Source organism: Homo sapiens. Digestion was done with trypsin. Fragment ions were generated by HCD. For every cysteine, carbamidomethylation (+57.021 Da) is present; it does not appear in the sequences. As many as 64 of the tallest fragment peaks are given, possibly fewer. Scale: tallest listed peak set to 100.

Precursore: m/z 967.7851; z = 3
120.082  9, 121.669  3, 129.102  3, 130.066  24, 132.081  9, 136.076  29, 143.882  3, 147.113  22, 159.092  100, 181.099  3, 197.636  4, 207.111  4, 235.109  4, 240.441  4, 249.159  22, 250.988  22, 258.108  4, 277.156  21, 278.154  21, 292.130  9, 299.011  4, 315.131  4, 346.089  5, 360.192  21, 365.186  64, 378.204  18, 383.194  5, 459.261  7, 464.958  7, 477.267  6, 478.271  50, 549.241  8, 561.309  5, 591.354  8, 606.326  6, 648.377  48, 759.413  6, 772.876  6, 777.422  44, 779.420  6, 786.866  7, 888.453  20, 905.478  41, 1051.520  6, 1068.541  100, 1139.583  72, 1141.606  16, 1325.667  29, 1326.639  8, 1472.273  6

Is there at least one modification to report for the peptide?
No, none to report.

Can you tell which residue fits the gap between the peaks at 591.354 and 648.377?
Peak-to-peak difference 57.023; matches glycine (G), residue mass 57.021.

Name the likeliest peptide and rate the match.
LYTVFNAFDDDSTSWAYQEGILSMK 0.99

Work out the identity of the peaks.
{"immonium F": 120.082, "y1-H2O": 129.102, "immonium Y": 136.076, "y1": 147.113, "immonium W": 159.092, "internal AY-CO": 207.111, "internal AY": 235.109, "a2": 249.159, "internal QE": 258.108, "b2": 277.156, "y2": 278.154, "internal YQ": 292.130, "internal QEG": 315.131, "internal DDD": 346.089, "b3-H2O": 360.192, "y3": 365.186, "b3": 378.204, "b4-H2O": 459.261, "b4": 477.267, "y4": 478.271, "y5": 591.354, "b5-H2O": 606.326, "y6": 648.377, "y7-H2O": 759.413, "y7": 777.422, "y8-NH3": 888.453, "y8": 905.478, "y9-NH3": 1051.520, "y9": 1068.541, "y10": 1139.583, "y11": 1325.667}

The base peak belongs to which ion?
At m/z 159.092: immonium W, corresponding to the immonium ion of tryptophan.